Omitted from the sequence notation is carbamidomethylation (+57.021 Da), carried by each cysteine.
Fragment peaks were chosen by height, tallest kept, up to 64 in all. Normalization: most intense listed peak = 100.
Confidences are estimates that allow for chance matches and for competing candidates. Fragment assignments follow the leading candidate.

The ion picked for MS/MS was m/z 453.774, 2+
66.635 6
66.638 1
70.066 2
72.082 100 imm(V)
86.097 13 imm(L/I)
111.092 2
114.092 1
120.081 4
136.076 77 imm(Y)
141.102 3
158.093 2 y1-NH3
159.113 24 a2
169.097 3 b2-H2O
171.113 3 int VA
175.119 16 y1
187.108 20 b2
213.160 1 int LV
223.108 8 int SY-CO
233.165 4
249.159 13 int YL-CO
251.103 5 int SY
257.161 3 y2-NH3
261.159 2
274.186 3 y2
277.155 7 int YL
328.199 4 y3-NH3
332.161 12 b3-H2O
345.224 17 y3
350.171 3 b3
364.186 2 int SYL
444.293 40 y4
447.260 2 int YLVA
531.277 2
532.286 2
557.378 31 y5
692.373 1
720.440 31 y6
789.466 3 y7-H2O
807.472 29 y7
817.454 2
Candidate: VSYLVAVR
Certainty: 99%
Mods: none | Formula: C42H71N11O11 | Matched intensity: 94% | Backbone bonds with an ion: 7 of 7 | Source protein: Protein transporter, outer bacterial membrane secretin (Secretin) family (MXAN_3106, Q1D7R4) | Protein positions: 89-96 | Taxon: Myxococcus xanthus | Observed mass: 905.533 Da

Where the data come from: The sample was sourced from Myxococcus xanthus DK 1622. Sample conditions: strain: DK1622 derivative. Enzyme used for proteolysis: trypsin. Instrument for these spectra: Q Exactive.